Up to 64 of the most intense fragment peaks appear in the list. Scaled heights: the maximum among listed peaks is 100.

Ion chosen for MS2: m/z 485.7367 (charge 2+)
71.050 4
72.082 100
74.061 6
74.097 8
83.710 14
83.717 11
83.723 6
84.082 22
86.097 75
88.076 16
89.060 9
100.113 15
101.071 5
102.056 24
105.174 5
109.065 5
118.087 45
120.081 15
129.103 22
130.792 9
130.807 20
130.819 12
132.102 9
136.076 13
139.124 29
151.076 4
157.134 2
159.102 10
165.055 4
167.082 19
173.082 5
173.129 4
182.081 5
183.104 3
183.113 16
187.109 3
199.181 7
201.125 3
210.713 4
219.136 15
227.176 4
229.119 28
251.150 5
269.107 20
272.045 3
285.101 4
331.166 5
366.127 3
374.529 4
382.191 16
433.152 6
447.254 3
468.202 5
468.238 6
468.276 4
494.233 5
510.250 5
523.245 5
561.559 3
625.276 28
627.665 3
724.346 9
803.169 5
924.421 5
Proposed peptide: MHLQDVEV
Confidence in the match: very strong, 99%
PTMs: none | Calculated monoisotopic mass: 969.4590 Da | Share of listed intensity explained: 46% | Cleavages seen: 6 of 7 | From protein: E3 ubiquitin-protein ligase TRIM4 (TRIM4, Q9C037) | Residues: 175-182 | Taxon: Homo sapiens
Assignments:
72.082 imm V
86.097 imm L/I
101.071 imm Q
102.056 imm E
118.087 y1
229.119 y2-H2O
251.150 HL internal
269.107 b2
382.191 b3
494.233 HLQD internal
510.250 b4
625.276 b5
724.346 b6

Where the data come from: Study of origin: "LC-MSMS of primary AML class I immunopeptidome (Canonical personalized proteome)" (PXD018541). Sample origin: Homo sapiens. Recorded for this sample: material: leukemic blasts; clinical group: acute myeloid leukemia; extract: MHC class I peptides. Digestion: none; peptides measured without protease treatment. Recorded on Q Exactive HF.